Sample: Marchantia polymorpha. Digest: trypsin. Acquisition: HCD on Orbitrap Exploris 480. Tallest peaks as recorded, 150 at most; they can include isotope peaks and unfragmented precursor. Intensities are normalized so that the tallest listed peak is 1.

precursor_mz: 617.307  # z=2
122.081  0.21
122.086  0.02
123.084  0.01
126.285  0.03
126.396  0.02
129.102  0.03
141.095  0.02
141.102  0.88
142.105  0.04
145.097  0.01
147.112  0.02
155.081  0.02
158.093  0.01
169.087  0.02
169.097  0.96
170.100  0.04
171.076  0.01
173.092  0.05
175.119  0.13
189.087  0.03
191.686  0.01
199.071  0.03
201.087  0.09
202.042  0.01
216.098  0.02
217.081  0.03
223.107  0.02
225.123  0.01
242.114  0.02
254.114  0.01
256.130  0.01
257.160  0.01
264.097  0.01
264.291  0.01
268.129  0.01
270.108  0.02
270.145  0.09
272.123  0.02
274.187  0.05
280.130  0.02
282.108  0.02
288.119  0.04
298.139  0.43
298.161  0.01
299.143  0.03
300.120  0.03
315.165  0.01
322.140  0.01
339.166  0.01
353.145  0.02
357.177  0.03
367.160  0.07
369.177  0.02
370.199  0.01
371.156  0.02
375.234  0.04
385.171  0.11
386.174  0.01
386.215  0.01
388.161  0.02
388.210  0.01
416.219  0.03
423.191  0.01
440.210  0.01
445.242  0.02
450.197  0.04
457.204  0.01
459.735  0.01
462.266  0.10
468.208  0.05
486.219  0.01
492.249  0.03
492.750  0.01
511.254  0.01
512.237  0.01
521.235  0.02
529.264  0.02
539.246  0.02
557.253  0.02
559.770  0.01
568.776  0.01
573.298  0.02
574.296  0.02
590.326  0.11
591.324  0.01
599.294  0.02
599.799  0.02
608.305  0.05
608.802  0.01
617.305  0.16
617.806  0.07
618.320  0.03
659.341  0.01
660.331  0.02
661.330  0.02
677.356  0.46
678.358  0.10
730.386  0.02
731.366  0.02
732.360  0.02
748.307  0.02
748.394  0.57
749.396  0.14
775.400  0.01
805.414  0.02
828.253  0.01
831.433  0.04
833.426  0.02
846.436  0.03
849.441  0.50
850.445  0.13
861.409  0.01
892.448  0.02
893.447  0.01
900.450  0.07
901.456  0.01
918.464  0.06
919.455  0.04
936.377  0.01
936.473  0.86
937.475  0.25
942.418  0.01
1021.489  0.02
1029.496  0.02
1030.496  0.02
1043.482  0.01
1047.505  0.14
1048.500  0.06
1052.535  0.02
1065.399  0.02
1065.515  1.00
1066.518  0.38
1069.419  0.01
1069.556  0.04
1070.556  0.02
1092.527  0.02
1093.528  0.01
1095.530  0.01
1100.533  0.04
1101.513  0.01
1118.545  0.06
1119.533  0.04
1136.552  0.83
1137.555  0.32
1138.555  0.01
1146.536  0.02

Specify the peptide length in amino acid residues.
Residues: 12.

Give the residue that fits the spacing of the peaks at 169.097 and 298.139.
Difference 129.042, in line with glutamate (E) (residue mass 129.043).

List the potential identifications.
PAESTASQSTVR (confidence 0.99)

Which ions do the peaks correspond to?
141.102 a2, 142.105 a2 M+1, 145.097 int. TA-28, 155.081 int. TA-18, 158.093 y1-17, 169.097 b2, 170.100 b2 M+1, 171.076 int. ST-18, 173.092 int. TA, 175.119 y1, 189.087 int. ST, 199.071 int. ES-18, 201.087 int. AE, 216.098 int. SQ, 217.081 int. ES, 257.160 y2-17, 270.108 int. AES-18, 270.145 a3, 274.187 y2, 280.130 b3-18, 288.119 int. AES, 298.139 b3, 299.143 b3 M+1, 357.177 a4, 367.160 b4-18, 375.234 y3, 385.171 b4, 386.174 b4 M+1, 416.219 y8-18^2+, 445.242 y4-17, 459.735 y9-18^2+, 462.266 y4, 468.208 b5-18, 486.219 b5, 529.264 a6, 539.246 b6-18, 557.253 b6, 559.770 y11-18^2+, 568.776 y11^2+, 573.298 y5-17, 590.326 y5, 591.324 y5 M+1, 608.305 precursor-18^2+, 608.802 precursor-18^2+ M+1, 617.305 precursor^2+, 617.806 precursor^2+ M+1, 659.341 y6-18, 660.331 y6-17, 677.356 y6, 678.358 y6 M+1, 730.386 y7-18, 731.366 y7-17, 748.394 y7, 749.396 y7 M+1, 831.433 y8-18, 849.441 y8, 850.445 y8 M+1, 918.464 y9-18, 919.455 y9-17, 936.473 y9, 937.475 y9 M+1, 942.418 b10-18, 1047.505 y10-18, 1048.500 y10-18 M+1, 1065.515 y10, 1066.518 y10 M+1, 1118.545 y11-18, 1119.533 y11-17, 1136.552 y11, 1137.555 y11 M+1, 1138.555 y11 M+2

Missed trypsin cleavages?
None were missed.

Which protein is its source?
BAR domain-containing protein (AXG93_4368s2360, A0A176W0Q8), residues 714 to 725; number of other genes with the same peptide: 1.

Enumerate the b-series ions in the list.
b2, b3, b4, b5 and b6.